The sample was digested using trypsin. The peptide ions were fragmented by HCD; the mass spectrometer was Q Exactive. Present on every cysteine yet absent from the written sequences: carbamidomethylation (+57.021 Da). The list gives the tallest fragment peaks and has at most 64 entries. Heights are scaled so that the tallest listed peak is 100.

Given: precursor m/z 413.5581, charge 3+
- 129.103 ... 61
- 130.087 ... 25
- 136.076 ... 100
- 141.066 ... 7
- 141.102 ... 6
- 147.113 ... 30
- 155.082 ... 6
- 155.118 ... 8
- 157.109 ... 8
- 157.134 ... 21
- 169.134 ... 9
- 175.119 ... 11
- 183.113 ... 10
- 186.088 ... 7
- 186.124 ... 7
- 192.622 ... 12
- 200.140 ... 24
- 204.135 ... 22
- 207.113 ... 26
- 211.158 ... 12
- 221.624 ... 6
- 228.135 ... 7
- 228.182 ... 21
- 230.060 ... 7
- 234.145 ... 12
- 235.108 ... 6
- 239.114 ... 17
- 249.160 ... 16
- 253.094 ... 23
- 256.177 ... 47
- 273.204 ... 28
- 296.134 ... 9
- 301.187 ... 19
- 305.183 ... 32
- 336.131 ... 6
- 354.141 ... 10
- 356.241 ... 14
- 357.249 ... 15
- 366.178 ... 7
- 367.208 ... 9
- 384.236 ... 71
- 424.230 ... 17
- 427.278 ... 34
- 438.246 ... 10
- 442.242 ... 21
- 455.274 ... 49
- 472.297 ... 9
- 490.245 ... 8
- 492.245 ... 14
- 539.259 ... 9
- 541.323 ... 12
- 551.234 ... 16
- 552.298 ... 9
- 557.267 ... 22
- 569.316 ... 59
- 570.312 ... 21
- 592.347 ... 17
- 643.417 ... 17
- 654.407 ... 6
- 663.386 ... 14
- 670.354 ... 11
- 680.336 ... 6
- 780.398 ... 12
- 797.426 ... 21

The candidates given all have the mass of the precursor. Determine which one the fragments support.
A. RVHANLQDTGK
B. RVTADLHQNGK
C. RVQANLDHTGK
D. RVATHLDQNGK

C, RVQANLDHTGK.

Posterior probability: 99%
Fragment assignments:
147.113  y_1
204.135  y_2
305.183  y_3
442.242  y_4
221.624  y_4++
557.267  y_5
670.354  y_6
492.245  y_9++
256.177  b_2
384.236  b_3
192.622  b_3++
455.274  b_4
569.316  b_5
797.426  b_7
129.103  y_1-H2O
130.087  y_1-NH3
186.124  y_2-H2O
424.230  y_4-H2O
539.259  y_5-H2O
367.208  b_3-NH3
438.246  b_4-NH3
780.398  b_7-NH3
228.182  a_2
356.241  a_3
427.278  a_4
541.323  a_5
186.088  int AN
200.140  int VQ-CO
228.135  int VQ
239.114  int HT
253.094  int DH
296.134  int HTG
336.131  int DHT-H2O
354.141  int DHT
366.178  int LDH